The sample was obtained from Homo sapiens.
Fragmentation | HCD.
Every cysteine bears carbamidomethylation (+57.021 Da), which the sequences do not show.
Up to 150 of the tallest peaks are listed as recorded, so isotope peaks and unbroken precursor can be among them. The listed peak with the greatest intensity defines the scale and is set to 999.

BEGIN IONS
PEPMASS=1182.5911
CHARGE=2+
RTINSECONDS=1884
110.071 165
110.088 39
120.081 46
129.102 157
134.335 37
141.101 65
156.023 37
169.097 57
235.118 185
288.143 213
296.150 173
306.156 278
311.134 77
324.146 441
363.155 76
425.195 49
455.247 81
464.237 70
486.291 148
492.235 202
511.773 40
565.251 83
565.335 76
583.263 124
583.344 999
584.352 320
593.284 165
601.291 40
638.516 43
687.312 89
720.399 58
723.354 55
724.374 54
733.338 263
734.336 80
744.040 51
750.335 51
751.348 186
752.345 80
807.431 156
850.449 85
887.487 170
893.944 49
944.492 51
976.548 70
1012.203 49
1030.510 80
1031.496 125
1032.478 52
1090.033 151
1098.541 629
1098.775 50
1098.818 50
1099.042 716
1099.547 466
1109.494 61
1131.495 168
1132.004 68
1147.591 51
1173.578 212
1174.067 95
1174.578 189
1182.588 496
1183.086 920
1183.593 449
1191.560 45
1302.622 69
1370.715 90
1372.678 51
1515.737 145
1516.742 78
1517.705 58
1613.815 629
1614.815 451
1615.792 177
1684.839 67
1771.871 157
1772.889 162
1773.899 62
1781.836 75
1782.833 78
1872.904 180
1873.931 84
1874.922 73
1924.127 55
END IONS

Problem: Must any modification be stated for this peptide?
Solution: None.

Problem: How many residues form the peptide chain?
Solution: The peptide has 22 residues.

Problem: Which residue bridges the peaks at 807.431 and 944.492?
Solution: It works out to 137.061, which fits histidine (H) (residue mass 137.059).

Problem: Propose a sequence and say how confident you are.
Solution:
- APHWTSAPLTEASAHSHPPEIK (confidence 99%)

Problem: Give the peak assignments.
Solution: 583.344 -> y5; 1183.086 -> precursor++ 13C; 1099.042 -> y20++ 13C; 1098.541 -> y20++; 1613.815 -> y15; 1182.588 -> precursor++; 1099.547 -> y20++ 13C2; 1614.815 -> y15 13C; 1183.593 -> precursor++ 13C2; 324.146 -> internal-HW; 584.352 -> y5 13C; 306.156 -> b3; 733.338 -> b7-H2O; 288.143 -> b3-H2O; 1173.578 -> y11; 492.235 -> b4; 1174.578 -> y11 13C; 751.348 -> b7; 235.118 -> internal-PH; 1872.904 -> y18; 296.150 -> internal-HW-CO; 110.071 -> imm. H; 593.284 -> b5; 1772.889 -> y17 13C; 1771.871 -> y17; 129.102 -> y1-H2O; 807.431 -> y7; 1090.033 -> y20-NH3++; 486.291 -> y4; 734.336 -> b7-H2O 13C; 752.345 -> b7 13C; 1782.833 -> b17 13C; 565.335 -> y5-H2O; 1781.836 -> b17; 464.237 -> a4; 1302.622 -> y12; 1684.839 -> y16; 141.101 -> a2; 1773.899 -> y17 13C2; 720.399 -> y6; 169.097 -> b2; 723.354 -> a7; 944.492 -> y8; 1191.560 -> b11

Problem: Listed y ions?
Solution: y4, y5, y6, y7, y8, y11, y12, y15, y16, y17, y18 and y20.

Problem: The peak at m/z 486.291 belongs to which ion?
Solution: The peak at m/z 486.291 belongs to y4, i.e. the last 4 residues (PEIK), charge 1+.

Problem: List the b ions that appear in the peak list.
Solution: b2, b3, b4, b5, b7, b11 and b17.